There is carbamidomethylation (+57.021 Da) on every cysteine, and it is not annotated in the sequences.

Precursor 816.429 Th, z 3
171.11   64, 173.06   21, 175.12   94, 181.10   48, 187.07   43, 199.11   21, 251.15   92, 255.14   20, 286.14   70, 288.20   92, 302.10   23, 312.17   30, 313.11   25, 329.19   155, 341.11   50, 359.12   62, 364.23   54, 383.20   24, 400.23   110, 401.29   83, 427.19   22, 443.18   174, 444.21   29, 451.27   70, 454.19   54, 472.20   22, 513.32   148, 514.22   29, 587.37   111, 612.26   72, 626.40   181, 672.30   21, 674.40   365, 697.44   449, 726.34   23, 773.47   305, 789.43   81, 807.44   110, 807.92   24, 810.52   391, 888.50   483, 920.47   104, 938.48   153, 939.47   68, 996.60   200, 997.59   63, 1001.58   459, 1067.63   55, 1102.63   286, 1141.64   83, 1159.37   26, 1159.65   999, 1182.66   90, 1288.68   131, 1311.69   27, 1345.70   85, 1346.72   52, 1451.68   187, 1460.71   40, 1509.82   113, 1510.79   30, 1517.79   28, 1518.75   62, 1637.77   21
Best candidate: LHLSPSATMPTEDAWLALLAGPR (0.99)
Formula: C110H175N29O32S | Share of listed intensity explained: 41% | Bonds covered: 16 of 22 | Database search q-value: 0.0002
Fragment ions: 175.12 [y1], 251.15 [b2], 255.14 [y2-NH3], 312.17 [y3-NH3], 329.19 [y3], 364.23 [b3], 383.20 [y4-NH3], 400.23 [y4], 443.18 [int PTED], 451.27 [b4], 513.32 [y5], 626.40 [y6], 697.44 [y7], 726.34 [b14++], 789.43 [b8-H2O], 807.44 [b8], 810.52 [y8], 920.47 [b9-H2O], 938.48 [b9], 996.60 [y9], 1067.63 [y10], 1182.66 [y11], 1311.69 [y12], 1451.68 [b14], 1509.82 [y14], 1637.77 [b15]

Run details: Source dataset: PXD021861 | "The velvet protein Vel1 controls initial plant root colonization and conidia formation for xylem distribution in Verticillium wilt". This sample is of Verticillium dahliae JR2 origin. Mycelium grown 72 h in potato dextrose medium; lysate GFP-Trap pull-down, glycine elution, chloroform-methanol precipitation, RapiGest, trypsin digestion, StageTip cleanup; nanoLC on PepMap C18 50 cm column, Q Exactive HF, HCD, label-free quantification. Sample details: strain: JR2; material: mycelium; medium: potato dextrose medium; time: 72 h growth; extract: GFP-Trap affinity pull-down. Cleavage enzyme: trypsin. The mass spectrometer used for acquisition was Q Exactive HF. Fragment m/z values are singly charged equivalents where a charge could be assigned, and as recorded otherwise.